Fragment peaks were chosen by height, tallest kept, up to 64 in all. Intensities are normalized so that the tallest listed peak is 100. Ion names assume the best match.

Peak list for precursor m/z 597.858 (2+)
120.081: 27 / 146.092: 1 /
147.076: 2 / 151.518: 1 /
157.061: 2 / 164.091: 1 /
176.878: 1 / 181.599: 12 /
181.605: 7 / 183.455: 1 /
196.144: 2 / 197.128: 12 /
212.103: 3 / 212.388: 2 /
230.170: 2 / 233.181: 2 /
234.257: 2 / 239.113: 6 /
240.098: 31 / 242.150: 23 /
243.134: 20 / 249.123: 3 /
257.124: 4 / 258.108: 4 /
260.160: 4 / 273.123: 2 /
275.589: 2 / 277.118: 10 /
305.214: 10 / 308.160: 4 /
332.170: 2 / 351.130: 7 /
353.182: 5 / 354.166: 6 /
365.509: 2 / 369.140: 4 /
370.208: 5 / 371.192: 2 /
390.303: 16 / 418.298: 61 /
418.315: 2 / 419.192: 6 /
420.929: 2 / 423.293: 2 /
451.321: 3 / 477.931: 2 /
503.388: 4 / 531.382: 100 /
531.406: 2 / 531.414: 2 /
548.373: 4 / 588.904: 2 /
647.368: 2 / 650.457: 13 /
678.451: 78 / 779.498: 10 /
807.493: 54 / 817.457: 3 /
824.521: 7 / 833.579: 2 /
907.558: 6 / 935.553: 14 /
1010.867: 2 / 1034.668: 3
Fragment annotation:
260.16	y2 +QI
418.30	b1 +(tmtpro)-I
531.38	b2 +L
678.45	b3 +F
807.49	b4 +E
935.55	b5 +Q
242.15	y2-H2O
243.13	y2-NH3
370.21	y3-H2O
371.19	y3-NH3
390.30	a1
503.39	a2
650.46	a3
779.50	a4
907.56	a5
240.10	internal EQ-H2O
249.12	internal FE-CO
257.12	internal QQ
258.11	internal EQ
277.12	internal FE
120.08	Imm-F
305.21	cleaved tag
Best match: (tmtpro)-ILFEQQI [good]
Mods: a TMTpro tag on the N-terminus
Formula: C50[13C]7H92N10[15N]2O15
Share of listed intensity explained: 78%
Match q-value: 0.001
Protein match: SPRY domain-containing protein 7 (Spryd7, Q3TFQ1)
Position in protein: 189-195
Observed mass: 1193.701 Da
Stretches of unproven order: Q6-I7

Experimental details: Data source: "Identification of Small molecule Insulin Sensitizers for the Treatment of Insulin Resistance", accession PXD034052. The sample comes from Mus musculus. Experimental condition: multiplex: pooled TMTpro-16plex channels of mixed experimental conditions. Digestion enzyme: trypsin. Run on Orbitrap Eclipse, fragmented with HCD.